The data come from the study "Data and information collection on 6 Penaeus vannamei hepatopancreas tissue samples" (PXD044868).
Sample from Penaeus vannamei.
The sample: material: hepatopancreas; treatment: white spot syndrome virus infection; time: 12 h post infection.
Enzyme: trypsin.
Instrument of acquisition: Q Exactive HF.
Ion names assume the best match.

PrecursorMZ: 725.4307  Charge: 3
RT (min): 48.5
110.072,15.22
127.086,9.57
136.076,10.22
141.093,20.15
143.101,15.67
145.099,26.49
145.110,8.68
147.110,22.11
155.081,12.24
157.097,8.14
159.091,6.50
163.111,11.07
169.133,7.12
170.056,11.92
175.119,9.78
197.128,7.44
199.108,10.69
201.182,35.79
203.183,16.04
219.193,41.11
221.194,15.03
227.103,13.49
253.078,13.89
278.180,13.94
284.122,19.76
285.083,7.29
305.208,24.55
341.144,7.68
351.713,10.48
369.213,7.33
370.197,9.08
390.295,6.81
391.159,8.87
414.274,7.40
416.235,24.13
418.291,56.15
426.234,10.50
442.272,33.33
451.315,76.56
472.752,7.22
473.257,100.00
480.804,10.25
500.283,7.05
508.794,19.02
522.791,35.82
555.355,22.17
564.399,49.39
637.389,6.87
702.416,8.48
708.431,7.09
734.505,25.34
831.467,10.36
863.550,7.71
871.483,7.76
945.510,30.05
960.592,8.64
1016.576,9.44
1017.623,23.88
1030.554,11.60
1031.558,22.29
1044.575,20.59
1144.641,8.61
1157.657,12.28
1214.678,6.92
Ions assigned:
y1 +K(itraq8) 451.315
y2 +L 564.399
y4 +GI 734.505
y5 +E 863.550
y6 +P 960.592
y6^2 480.804
y7 +G 1017.623
b1 +(itraq8)-H 442.272
b2 +I 555.355
b2^2 278.180
b3 +F 702.416
b3^2 351.713
b4 +E 831.467
b4^2 416.235
b5 +N 945.510
b5^2 473.257
b6 +V 1044.575
b6^2 522.791
b7 +I 1157.657
b8 +G 1214.678
a1 414.274
a6 1016.576
int(GP-28) 127.086
int(GP) 155.081
int(PE-28) 199.108
int(PE) 227.103
int(GPE) 284.122
int(GPEG) 341.144
int(FEN) 391.159
imm. H 110.072
Match: (itraq8)-HIFENVIGPEGILK(itraq8) (99%)
Modified residues: an iTRAQ 8-plex tag on the N-terminus and an iTRAQ 8-plex tag on K14 | Elemental formula: C87[13C]14H164N24[15N]2O26 | Monoisotopic mass: 2173.2720 Da | Precursor mass error: -0.8 ppm | Bond coverage: 12 of 13 | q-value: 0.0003 | Species: Penaeus vannamei | Measured neutral mass: 2173.270 Da | Stretches of unproven order: G11-I12